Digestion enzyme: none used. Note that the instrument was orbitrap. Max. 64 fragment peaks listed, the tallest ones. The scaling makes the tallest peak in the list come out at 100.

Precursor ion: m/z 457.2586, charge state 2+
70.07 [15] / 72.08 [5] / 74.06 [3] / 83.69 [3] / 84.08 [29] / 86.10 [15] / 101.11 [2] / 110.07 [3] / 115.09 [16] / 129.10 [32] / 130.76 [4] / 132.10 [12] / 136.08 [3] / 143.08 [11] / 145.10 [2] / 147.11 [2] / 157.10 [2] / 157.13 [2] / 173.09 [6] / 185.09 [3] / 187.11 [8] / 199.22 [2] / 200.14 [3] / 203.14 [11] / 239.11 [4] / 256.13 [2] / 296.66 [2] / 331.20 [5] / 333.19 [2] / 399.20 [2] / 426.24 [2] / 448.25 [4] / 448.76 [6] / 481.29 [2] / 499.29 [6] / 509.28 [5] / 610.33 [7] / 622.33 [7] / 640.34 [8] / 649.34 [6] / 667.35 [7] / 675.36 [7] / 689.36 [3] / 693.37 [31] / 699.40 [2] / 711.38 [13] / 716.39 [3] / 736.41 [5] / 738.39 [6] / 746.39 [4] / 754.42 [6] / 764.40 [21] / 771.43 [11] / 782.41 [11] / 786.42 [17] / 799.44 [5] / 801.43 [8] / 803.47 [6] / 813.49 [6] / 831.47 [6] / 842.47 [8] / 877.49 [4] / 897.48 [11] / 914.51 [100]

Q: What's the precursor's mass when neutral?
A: Applying (m/z − 1.00728) × 2 yields 912.503 Da.

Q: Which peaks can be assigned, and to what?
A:
immonium T: 74.06
immonium K-NH3: 84.08
immonium L/I: 86.10
immonium K: 101.11
immonium H: 110.07
a2+: 115.09
y1+: 132.10
b2+: 143.08
y2+: 203.14
b6-H2O++: 296.66
prec-H2O++: 448.25
a5+: 481.29
b5+: 509.28
b6+: 610.33
b7-H2O+: 693.37
b7+: 711.38
y7-NH3+: 754.42
b8-H2O+: 764.40
y7+: 771.43
b8+: 782.41
y8+: 842.47

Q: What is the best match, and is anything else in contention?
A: AAKTHTTAL (99%)

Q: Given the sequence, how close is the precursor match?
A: The m/z calculates to 457.2587, so the error is -0.3 ppm.

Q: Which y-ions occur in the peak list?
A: y1, y2, y7 and y8.

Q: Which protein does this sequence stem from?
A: Serine/arginine repetitive matrix protein 2 (SRRM2, Q9UQ35), residues 283 to 291.